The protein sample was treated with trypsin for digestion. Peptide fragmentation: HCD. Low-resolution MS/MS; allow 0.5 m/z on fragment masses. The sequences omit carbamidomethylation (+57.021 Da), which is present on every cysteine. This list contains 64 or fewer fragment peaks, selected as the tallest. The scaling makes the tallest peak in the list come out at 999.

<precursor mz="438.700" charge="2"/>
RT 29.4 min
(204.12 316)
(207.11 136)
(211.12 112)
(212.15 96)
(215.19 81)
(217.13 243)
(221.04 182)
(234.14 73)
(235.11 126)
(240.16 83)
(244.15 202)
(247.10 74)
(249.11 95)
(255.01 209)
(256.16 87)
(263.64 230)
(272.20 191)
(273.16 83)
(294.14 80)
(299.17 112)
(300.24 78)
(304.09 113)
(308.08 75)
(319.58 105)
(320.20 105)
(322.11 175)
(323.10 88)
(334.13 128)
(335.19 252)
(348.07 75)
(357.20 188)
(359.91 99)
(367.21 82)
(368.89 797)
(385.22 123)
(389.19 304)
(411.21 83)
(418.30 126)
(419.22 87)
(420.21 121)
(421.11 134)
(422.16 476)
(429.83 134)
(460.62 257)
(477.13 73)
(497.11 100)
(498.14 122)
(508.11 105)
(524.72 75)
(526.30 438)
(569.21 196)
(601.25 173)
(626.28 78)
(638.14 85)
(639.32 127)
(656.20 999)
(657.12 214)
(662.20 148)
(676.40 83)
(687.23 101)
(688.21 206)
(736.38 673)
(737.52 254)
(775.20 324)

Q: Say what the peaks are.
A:
m/z 204.12: y2 +GK
m/z 335.19: y3 +M
m/z 422.16: y4 +S
m/z 569.21: y5 +F
m/z 656.20: y6 +S
m/z 221.04: b2 +GY
m/z 308.08: b3 +S
m/z 429.83: precursor-H2O 2+
m/z 657.12: y6 isotope

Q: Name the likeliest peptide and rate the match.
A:
1. GYSFSMGK (0.95)

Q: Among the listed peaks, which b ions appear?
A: b2 and b3.

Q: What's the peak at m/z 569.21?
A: m/z: 569.21 | Ion: y5 | Description: the last 5 residues (FSMGK), charge 1+

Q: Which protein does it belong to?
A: Aminoglycoside 6-adenylyltransferase (aadK, P17585), residues 203 to 210.